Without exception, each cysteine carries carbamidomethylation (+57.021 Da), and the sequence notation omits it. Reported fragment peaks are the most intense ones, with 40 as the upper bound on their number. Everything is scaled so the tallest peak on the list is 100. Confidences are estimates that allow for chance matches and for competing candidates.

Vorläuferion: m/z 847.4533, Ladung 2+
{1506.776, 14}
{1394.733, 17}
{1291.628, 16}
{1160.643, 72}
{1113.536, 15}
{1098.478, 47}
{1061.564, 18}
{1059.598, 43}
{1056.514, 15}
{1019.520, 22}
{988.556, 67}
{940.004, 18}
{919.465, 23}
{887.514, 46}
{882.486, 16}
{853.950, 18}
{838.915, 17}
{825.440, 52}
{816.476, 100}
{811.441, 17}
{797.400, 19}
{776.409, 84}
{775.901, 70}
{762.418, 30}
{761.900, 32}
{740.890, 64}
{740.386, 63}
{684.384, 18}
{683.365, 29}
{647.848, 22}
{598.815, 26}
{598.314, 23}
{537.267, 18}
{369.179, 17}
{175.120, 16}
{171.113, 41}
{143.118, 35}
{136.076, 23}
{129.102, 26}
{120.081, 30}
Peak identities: 120.081 (F immonium), 143.118 (a2), 171.113 (b2), 175.120 (y1), 369.179 (b4-H2O), 816.476 (y7), 887.514 (y8), 988.556 (y9), 1059.598 (y10), 1160.643 (y11), 1394.733 (y13), 1506.776 (y14-NH3)
Possible peptides: {"AVESFTATAPFVQIGR": "99%"}
Modifications: none; Molecular formula: C77H120N20O23; Matched intensity: 37%; Backbone bonds with an ion: 8 of 15; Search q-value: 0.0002; From protein: Transmembrane protein 43 (Tmem43, Q9DBS1); Protein's organism: Mus musculus

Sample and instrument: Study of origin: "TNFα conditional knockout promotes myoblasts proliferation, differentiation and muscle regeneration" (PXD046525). The sample originates from Mus musculus. The sample: material: primary myoblasts; genotype: floxed control (Tnf flox); time: 2 days differentiation; extract: cytoplasmic protein fraction. Cleavage enzyme: trypsin. Note that the data were acquired on Orbitrap Exploris 480 with HCD fragmentation.